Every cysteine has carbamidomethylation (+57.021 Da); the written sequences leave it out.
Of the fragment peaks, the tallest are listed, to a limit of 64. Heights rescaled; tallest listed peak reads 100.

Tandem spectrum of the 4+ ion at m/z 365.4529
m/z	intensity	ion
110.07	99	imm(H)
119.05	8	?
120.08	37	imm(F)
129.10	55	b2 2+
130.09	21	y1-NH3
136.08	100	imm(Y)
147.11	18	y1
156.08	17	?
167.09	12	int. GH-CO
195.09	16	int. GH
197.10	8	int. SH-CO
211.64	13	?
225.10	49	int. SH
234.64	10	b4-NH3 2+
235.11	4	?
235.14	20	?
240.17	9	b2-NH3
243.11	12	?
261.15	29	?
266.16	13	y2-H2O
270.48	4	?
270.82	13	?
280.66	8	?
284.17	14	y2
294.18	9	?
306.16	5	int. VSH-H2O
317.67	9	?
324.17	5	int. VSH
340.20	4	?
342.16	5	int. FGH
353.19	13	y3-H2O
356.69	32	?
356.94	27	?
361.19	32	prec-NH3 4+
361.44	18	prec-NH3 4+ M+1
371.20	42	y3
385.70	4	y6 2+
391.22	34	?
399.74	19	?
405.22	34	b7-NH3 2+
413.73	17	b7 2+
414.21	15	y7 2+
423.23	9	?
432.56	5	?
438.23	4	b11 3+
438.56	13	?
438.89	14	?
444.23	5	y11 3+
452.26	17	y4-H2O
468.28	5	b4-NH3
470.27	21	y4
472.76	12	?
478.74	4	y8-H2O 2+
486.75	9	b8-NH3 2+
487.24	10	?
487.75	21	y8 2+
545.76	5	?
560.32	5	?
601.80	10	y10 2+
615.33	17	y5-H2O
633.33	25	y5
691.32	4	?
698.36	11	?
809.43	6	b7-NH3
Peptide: KKLDFGHYVSHK, probability 0.99
Modified residues: none
Molecular formula: C68H103N19O17
Calculated monoisotopic mass: 1457.7779 Da
Share of listed intensity explained: 69%
Residues whose order the peaks leave open: L3-D4

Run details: The sample is from Homo sapiens. Digested with trypsin. Peptide fragmentation: HCD.